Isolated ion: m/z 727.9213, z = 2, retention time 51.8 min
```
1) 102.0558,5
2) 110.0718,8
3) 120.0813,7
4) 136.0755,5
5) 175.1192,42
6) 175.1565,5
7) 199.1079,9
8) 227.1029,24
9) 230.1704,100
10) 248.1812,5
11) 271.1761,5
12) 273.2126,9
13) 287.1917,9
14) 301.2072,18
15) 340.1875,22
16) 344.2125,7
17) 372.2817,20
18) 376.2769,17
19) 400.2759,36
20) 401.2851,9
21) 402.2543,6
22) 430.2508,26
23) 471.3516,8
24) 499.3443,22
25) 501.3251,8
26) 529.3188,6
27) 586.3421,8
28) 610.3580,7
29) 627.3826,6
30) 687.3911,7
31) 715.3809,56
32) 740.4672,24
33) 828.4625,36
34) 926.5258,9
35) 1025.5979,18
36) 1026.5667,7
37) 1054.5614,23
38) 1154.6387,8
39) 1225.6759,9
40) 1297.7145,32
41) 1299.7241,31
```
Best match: (+229.16)-AEVGELPEIIR
Confidence: 0.99
Formula: C62[13C]4H112N15[15N]O20
Monoisotopic mass: 1453.8343 Da
Precursor mass error: -4.3 ppm
Explained intensity: 69%
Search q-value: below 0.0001
Protein's organism: Danio rerio
Observed mass: 1453.828 Da
Stretches of unproven order: P7-E8
Fragment annotation:
102.0558 immonium E
175.1192 y1+
199.1079 PE-CO internal
227.1029 PE internal
230.1704 intact tag
271.1761 y2-NH3+
273.2126 a1+
301.2072 b1+
340.1875 ELP internal
401.2851 y3+
402.2543 a2+
430.2508 b2+
501.3251 a3+
529.3188 b3+
586.3421 b4+
610.3580 y5-NH3+
627.3826 y5+
687.3911 a5+
715.3809 b5+
740.4672 y6+
828.4625 b6+
926.5258 y8+
1025.5979 y9+
1026.5667 a8+
1054.5614 b8+
1154.6387 y10+

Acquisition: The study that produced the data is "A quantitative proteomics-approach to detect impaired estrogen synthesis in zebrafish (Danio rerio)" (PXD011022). The sample material stems from Danio rerio. Sample details: material: testis; time: 21 days exposure. Proteolysis was carried out with trypsin. The mass spectrometer used for acquisition was Q Exactive.